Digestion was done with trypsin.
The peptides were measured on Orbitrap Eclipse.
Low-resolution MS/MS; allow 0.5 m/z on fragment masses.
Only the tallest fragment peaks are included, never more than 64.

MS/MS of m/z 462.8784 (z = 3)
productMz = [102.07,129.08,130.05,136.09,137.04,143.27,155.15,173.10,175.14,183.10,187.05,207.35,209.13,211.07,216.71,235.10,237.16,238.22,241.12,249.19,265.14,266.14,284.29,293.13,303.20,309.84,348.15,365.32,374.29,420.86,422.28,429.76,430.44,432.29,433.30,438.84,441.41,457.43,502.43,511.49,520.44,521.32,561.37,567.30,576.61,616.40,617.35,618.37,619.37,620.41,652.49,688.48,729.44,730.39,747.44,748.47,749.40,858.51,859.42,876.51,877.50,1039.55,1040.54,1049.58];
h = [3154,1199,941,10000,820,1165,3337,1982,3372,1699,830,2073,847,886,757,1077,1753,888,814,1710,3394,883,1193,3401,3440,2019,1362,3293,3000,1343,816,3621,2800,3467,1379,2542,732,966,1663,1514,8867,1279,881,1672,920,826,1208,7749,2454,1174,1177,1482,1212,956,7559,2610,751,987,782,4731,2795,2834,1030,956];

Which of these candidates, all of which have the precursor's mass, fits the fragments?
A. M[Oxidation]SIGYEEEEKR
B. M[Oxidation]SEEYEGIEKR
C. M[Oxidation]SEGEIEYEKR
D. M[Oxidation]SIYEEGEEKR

D, peptide M[Oxidation]SIYEEGEEKR.

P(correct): 99%
Peak labels: imm(Y) 136.09, y8²⁺ 520.44, y5 618.37, y6 747.44, y7 876.51, y3 432.29, y2 303.20, y7³⁺ 293.13, y1 175.14, y6²⁺ 374.29, y8 1039.55, y7 13C 877.50, y6 13C 748.47, y7²⁺ 438.84, y5 13C 619.37, y5²⁺ 309.84, y3 13C 433.30, b3 348.15, y6-H2O 729.44, b2 235.10, y8 13C 1040.54, y4 561.37, y3²⁺ 216.71